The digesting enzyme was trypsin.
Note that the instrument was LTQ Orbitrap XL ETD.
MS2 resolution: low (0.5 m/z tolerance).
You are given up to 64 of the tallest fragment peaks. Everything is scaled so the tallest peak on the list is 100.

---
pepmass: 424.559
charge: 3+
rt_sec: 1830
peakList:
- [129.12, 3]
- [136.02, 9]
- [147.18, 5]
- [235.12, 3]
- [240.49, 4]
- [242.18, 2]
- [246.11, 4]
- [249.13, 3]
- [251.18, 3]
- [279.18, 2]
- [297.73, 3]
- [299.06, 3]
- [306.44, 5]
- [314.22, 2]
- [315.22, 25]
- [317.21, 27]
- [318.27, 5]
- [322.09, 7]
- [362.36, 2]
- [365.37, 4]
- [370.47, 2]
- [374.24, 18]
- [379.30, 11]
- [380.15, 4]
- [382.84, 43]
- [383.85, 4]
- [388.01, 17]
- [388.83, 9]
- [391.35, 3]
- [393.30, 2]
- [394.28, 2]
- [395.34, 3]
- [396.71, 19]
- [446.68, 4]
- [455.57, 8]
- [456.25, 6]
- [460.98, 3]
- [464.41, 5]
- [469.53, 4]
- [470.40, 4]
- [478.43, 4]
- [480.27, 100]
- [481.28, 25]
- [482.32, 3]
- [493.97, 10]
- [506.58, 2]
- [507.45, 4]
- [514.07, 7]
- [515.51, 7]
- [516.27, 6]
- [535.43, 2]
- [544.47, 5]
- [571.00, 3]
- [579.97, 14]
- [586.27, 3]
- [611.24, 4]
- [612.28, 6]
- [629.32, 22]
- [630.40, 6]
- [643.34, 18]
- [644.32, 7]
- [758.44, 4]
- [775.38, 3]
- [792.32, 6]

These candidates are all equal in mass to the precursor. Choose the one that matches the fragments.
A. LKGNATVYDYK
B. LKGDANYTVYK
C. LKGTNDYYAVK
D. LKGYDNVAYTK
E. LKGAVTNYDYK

The answer is C, LKGTNDYYAVK.

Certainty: 99%
Assigned peaks:
m/z 129.12: y1-H2O+
m/z 136.02: imm(Y)
m/z 147.18: y1+
m/z 242.18: b2+
m/z 246.11: y2+
m/z 315.22: b6++
m/z 317.21: y3+
m/z 396.71: b7++
m/z 480.27: y4+
m/z 481.28: y4+ iso1
m/z 579.97: y10++
m/z 629.32: b6+
m/z 630.40: b6+ iso1
m/z 643.34: y5+
m/z 644.32: y5+ iso1
m/z 758.44: y6+
m/z 792.32: b7+